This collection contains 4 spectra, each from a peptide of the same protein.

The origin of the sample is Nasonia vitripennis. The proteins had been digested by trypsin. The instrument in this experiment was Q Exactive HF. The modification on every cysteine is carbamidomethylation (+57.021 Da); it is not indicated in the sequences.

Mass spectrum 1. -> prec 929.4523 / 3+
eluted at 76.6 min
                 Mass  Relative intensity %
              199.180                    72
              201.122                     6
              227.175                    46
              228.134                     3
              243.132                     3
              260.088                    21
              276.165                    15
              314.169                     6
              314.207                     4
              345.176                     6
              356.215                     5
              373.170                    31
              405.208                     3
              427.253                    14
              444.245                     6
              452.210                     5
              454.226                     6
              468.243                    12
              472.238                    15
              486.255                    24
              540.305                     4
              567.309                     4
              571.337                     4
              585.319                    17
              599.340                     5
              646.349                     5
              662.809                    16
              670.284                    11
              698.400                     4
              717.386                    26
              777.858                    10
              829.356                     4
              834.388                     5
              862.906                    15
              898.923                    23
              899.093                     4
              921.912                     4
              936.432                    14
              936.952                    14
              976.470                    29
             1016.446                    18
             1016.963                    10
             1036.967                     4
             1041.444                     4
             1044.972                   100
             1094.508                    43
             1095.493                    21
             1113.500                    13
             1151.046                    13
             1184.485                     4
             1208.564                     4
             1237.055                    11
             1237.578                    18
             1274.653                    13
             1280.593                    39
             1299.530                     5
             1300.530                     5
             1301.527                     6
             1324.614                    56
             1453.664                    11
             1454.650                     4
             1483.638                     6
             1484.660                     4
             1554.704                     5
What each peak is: 276.17 is y2 | 405.21 is y3 | 646.35 is y6 | 717.39 is y7 | 976.47 is y10 | 1324.61 is y13 | 662.81 is y13 2+ | 1453.66 is y14 | 1554.70 is y15 | 777.86 is y15 2+ | 834.39 is y16 2+ | 862.91 is y17 2+ | 936.43 is y18 2+ | 1016.45 is y19 2+ | 1044.97 is y20 2+ | 1094.51 is y21 2+ | 1151.05 is y22 2+ | 1208.56 is y23 2+ | 1237.06 is y24 2+ | 1280.59 is y25 2+ | 227.18 is b2 | 314.21 is b3 | 486.26 is b5 | 599.34 is b6 | 698.40 is b7 | 468.24 is b5-H2O | 199.18 is a2 | 201.12 is internal IS | 243.13 is internal LE | 260.09 is internal SGD | 314.17 is internal ALE | 373.17 is internal ISGD
Interpretation: LISGDLVGCFGLTEPNHGSDAGALETR - very strong

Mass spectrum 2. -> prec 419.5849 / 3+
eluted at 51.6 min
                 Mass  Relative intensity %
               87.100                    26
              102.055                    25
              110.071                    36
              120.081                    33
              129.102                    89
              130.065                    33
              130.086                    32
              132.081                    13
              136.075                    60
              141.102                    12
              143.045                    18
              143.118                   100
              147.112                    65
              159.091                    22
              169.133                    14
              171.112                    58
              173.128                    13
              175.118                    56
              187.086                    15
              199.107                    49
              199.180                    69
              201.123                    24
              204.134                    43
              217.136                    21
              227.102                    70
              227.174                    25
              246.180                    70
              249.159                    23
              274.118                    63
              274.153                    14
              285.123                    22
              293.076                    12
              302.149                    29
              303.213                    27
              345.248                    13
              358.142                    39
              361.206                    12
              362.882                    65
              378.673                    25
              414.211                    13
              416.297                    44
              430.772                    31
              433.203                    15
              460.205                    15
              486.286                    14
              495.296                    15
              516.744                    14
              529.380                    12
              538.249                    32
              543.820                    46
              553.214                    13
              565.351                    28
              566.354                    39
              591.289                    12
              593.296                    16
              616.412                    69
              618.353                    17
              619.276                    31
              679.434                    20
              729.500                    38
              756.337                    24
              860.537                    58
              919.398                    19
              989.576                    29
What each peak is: 175.12 is y1 | 303.21 is y2 | 416.30 is y3 | 529.38 is y4 | 616.41 is y5 | 729.50 is y6 | 860.54 is y7 | 430.77 is y7 2+ | 989.58 is y8 | 495.30 is y8 2+ | 543.82 is y9 2+ | 362.88 is y9 3+ | 171.11 is b2 | 486.29 is y8-H2O 2+ | 143.12 is a2 | 358.14 is internal PEM | 102.06 is immonium E
Interpretation: VAPEMISIIKR - very strong

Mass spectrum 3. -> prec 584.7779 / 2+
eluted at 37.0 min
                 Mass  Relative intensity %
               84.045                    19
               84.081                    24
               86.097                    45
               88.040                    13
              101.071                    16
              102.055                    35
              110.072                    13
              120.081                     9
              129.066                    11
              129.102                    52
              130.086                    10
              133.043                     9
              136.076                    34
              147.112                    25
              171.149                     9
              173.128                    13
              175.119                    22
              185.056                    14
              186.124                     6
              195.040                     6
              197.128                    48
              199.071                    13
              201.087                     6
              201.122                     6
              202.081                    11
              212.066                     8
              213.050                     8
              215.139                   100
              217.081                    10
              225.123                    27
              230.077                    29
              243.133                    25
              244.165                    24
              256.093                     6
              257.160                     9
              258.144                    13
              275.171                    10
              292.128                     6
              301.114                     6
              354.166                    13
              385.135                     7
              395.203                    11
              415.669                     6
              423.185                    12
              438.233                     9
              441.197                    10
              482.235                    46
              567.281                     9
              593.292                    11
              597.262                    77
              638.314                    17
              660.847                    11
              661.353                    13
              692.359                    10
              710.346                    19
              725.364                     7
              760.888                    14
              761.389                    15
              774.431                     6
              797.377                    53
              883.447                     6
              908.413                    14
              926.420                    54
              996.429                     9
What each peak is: 175.12 is y1 | 395.20 is y3 | 482.24 is y4 | 597.26 is y5 | 710.35 is y6 | 797.38 is y7 | 926.42 is y8 | 243.13 is b2 | 908.41 is y8-H2O | 225.12 is b2-H2O | 354.17 is b3-H2O | 441.20 is b4-H2O | 102.06 is a1 | 215.14 is a2 | 173.13 is internal SI-CO | 199.07 is internal ES-H2O | 201.12 is internal SI | 217.08 is internal ES | 84.05 is immonium E-H2O | 86.10 is immonium L/I | 88.04 is immonium D | 136.08 is immonium Y
Interpretation: EIESIDSGYR - very strong

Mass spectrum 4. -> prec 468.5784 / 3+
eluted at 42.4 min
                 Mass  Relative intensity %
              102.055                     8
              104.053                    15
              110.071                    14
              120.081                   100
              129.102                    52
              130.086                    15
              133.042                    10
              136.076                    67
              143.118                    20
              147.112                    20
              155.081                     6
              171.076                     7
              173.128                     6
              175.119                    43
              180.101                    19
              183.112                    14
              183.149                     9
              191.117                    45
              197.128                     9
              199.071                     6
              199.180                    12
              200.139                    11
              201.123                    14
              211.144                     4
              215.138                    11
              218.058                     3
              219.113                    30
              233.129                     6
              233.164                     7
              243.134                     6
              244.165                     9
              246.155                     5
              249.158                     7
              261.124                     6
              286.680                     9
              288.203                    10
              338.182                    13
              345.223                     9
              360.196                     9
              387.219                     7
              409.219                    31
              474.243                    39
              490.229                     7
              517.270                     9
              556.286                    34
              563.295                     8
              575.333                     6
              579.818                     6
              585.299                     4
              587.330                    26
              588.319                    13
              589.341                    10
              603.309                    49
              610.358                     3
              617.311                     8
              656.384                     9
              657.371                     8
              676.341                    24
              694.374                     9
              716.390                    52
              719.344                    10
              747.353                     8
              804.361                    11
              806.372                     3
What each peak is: 175.12 is y1 | 246.16 is y2 | 360.20 is y3 | 474.24 is y4 | 587.33 is y5 | 747.35 is y6 | 617.31 is y11 2+ | 657.37 is b7 | 143.12 is a2 | 120.08 is immonium F | 133.04 is immonium C(cam)
Interpretation: GLKGPFGCLNNAR - very strong

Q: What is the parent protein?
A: glutaryl-CoA dehydrogenase (ETF) (A0A7M7QK43).

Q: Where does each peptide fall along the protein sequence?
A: EIESIDSGYR (119-128), LISGDLVGCFGLTEPNHGSDAGALETR (158-184), GLKGPFGCLNNAR (274-286), VAPEMISIIKR (354-364).

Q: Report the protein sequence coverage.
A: The peptides cover 61 of the 428 residues, i.e. 14%.